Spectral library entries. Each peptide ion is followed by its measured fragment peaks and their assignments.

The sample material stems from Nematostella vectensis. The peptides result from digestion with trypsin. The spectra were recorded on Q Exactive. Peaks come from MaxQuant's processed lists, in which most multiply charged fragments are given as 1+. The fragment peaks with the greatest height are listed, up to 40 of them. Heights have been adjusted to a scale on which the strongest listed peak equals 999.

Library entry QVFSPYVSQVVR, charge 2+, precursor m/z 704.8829
200.139 = 237 "a2"
207.113 = 63 "FS-CO internal"
210.124 = 93 "b2-H2O"
211.108 = 24 "b2-NH3"
228.134 = 177 "b2"
233.128 = 52 "PY-CO internal"
235.107 = 24 "FS internal"
261.124 = 27 "PY internal"
288.203 = 43
357.193 = 44 "b3-H2O"
358.175 = 43 "b3-NH3"
375.203 = 56 "b3"
426.214 = 26
444.223 = 53 "b4-H2O"
445.207 = 62 "b4-NH3"
462.234 = 45 "b4"
517.782 = 51 "y9^2"
518.300 = 36
588.347 = 165 "y5"
632.352 = 33
633.839 = 53
650.519 = 37
686.870 = 30
687.408 = 94 "y6"
690.375 = 27
740.899 = 69
769.412 = 46
784.384 = 29
814.419 = 28
841.421 = 45
850.480 = 73 "y7"
892.390 = 27
942.466 = 63
947.530 = 999 "y8"
982.513 = 28
1034.563 = 341 "y9"
1181.632 = 656 "y10"
1390.747 = 773
1478.757 = 110
2086.986 = 34
How sure: firm, 99%

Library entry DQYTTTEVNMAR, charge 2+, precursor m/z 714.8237
110.072 = 97
129.102 = 400
133.061 = 348
136.076 = 150 "Y immonium"
175.120 = 189 "y1"
226.082 = 69 "b2-H2O"
227.066 = 143 "b2-NH3"
232.112 = 119
244.093 = 656 "b2"
247.108 = 63
271.122 = 65
272.106 = 63
382.118 = 86
407.156 = 67 "b3"
421.256 = 61
468.245 = 64
491.241 = 64 "y4"
590.305 = 171 "y5"
604.325 = 101
703.387 = 115
708.354 = 83
719.350 = 134 "y6"
801.467 = 69
813.411 = 127
818.411 = 78
820.397 = 297 "y7"
868.444 = 104
921.443 = 336 "y8"
1022.495 = 429 "y9"
1047.519 = 82
1185.555 = 337 "y10"
1361.689 = 111
1393.598 = 88
1410.620 = 189
1428.639 = 203 "precursor"
1461.755 = 86
1623.824 = 207
1752.885 = 526
1851.948 = 783
2011.981 = 999
How sure: firm, 99%

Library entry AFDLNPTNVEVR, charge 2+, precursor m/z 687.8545
110.072 = 36
120.081 = 217 "F immonium"
129.102 = 35
133.043 = 53
136.075 = 30
141.066 = 49
159.076 = 55
171.112 = 21
175.119 = 68 "y1"
183.113 = 22
191.118 = 160 "a2"
201.123 = 73 "DL-CO internal"
219.113 = 137 "b2"
228.134 = 24 "LN internal"
229.118 = 47 "DL internal"
261.154 = 19
263.103 = 59 "FD internal"
271.107 = 37
274.187 = 71 "y2"
334.139 = 443 "b3"
343.162 = 60 "DLN internal"
376.185 = 32 "FDL internal"
403.229 = 29 "y3"
414.200 = 28
419.228 = 31
473.248 = 28
502.299 = 26 "y4"
516.244 = 25
544.242 = 20 "b5-NH3"
561.264 = 19 "b5"
616.339 = 35 "y5"
717.388 = 36 "y6"
796.426 = 48 "y7-H2O"
814.441 = 999 "y7"
893.438 = 44
898.478 = 37
928.483 = 325 "y8"
1041.566 = 53 "y9"
1089.502 = 70
1156.594 = 83 "y10"
How sure: firm, 99%

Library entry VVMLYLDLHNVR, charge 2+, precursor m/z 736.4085
104.053 = 278 "M immonium"
110.072 = 174 "H immonium"
120.081 = 105
129.102 = 167
136.076 = 165 "Y immonium"
141.102 = 303
159.092 = 89
171.149 = 446 "a2"
175.119 = 190 "y1"
181.097 = 85
187.087 = 102
199.144 = 716 "b2"
217.137 = 298 "ML-CO internal"
245.131 = 216 "ML internal"
272.175 = 241
276.166 = 375
285.163 = 166
300.171 = 171
322.187 = 90
330.184 = 412 "b3"
344.200 = 92 "VML internal"
388.229 = 129 "y3"
443.269 = 105 "b4"
525.289 = 226 "y4"
559.283 = 836
638.373 = 480 "y5"
643.393 = 94
674.307 = 126
753.399 = 442 "y6"
787.394 = 307
866.484 = 644 "y7"
943.484 = 172
1029.547 = 999 "y8"
1058.508 = 122
1142.632 = 508 "y9"
1173.536 = 335
1273.674 = 561 "y10"
1471.822 = 260
1779.866 = 127
1879.925 = 90
How sure: firm, 99%